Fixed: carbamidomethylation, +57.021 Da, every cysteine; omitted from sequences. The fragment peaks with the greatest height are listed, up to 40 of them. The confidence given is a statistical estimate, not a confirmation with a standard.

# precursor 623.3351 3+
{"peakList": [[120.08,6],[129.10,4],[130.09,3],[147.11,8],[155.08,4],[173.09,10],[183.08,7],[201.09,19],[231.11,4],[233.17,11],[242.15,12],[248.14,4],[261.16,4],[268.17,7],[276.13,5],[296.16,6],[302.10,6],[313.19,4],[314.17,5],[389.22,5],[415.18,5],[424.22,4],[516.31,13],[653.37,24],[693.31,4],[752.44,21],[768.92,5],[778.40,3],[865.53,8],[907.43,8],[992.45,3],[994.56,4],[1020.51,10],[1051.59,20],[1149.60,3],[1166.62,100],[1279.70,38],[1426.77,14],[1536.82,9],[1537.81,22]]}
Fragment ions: 147.11 is y1 +K, 516.31 is y5, 653.37 is y6 +H, 752.44 is y7 +V, 865.53 is y8 +I, 994.56 is y9 +E, 1051.59 is y10 +G, 1166.62 is y11 +N(deam), 1279.70 is y12 +L, 1426.77 is y13 +F, 201.09 is b2 +EA, 314.17 is b3 +I, 129.10 is y1-18, 130.09 is y1-17, 1536.82 is y14-18, 1537.81 is y14-17, 183.08 is b2-18, 296.16 is b3-18, 424.22 is b4-18, 173.09 is a2, 233.17 is internal FL-28, 242.15 is internal IQ, 248.14 is internal QF-28, 261.16 is internal FL, 276.13 is internal QF, 302.10 is internal N(deam)GE, 313.19 is internal AIQ, 389.22 is internal IQF, 415.18 is internal LN(deam)GE, 120.08 is imm. F
Putative peptide: EAIQFLN(deam)GEIVHGQAIK
Chance of being right: 0.99
Next best: -
Formula: C84H134N22O26
Calculated monoisotopic mass: 1866.9840 Da
Precursor mass error: -0.3 ppm
Matched intensity: 89%
Cleavages seen: 12 of 16
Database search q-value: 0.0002
Protein match: RNA-binding protein lark isoform X1 (LOC113503671, A0A7E5WLF9)
Protein positions: 55-71
Organism: Trichoplusia ni

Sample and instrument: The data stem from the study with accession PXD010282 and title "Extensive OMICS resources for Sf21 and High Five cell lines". The study's record names Spodoptera frugiperda and Trichoplusia ni. Conditions of this sample: strain: High Five; material: cells; extract: tryptic peptides, high pH reversed-phase prefractionated; method: MaxQuant Andromeda peak list, HCD FTMS. enzyme=trypsin. Processing: isotope clusters collapsed and converted to charge 1; other peaks left as measured.